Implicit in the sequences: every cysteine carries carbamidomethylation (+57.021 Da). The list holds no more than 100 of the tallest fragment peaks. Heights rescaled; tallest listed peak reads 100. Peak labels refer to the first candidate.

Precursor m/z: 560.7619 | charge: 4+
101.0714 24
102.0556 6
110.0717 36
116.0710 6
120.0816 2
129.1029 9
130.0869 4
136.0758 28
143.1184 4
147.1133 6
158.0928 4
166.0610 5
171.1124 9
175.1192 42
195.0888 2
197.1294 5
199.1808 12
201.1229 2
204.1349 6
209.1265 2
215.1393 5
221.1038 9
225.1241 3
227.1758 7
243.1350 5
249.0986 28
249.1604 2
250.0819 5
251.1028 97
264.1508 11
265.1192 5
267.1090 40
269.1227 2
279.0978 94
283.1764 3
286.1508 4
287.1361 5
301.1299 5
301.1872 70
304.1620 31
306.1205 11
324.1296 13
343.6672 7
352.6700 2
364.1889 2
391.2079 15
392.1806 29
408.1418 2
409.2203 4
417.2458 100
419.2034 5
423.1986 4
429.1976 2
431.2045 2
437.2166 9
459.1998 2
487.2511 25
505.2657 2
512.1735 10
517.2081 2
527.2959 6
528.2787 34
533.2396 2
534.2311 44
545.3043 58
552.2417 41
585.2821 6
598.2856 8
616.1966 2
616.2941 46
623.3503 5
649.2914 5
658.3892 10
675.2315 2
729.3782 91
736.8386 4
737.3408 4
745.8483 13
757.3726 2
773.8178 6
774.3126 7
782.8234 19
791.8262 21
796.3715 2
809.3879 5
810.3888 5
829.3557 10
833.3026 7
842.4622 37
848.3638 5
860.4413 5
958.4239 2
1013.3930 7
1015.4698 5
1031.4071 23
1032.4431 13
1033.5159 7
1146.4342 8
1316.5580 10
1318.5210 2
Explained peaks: y1 +R (175.1192), y2 +E (304.1620), y3 +L (417.2458), y3^2+ (209.1265), y4 +Q (545.3043), y5 +L (658.3892), y7 +SD (860.4413), y10^2+ +HGD (585.2821), y13^2+ +GTY (745.8483), y14^2+ +T (796.3715), b2 +EH (267.1090), b3 +G (324.1296), b4 +I (437.2166), b5 +D (552.2417), b6 +P (649.2914), b15^2+ (791.8262), b16^2+ +L (848.3638), y1-17 (158.0928), y2-18 (286.1508), y2-17 (287.1361), y4-18 (527.2959), y4-17 (528.2787), y4-18^2+ (264.1508), y9-17 (1015.4698), y13-18^2+ (736.8386), y13-17^2+ (737.3408), b2-18 (249.0986), b3-18 (306.1205), b4-18 (419.2034), b5-18 (534.2311), b15-18^2+ (782.8234), a1 (102.0556), a4 (409.2203), int GI-28 (143.1184), int GI (171.1124), int HG (195.0888), int LE-28 (215.1393), int LE-18 (225.1241), int LE (243.1350), int TY (265.1192), int YH (301.1299), int HGID (423.1986), int GTYH (459.1998), Imm-Q (101.0714), Imm-H (110.0717), Imm-Y (136.0758)
Candidates:
- EHGIDPTGTYHGDSDLQLER, 99%
Molecular formula: C94H142N28O36
Intensity explained: 49%

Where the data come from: The sample under study is from Homo sapiens. Peptide fragmentation: HCD.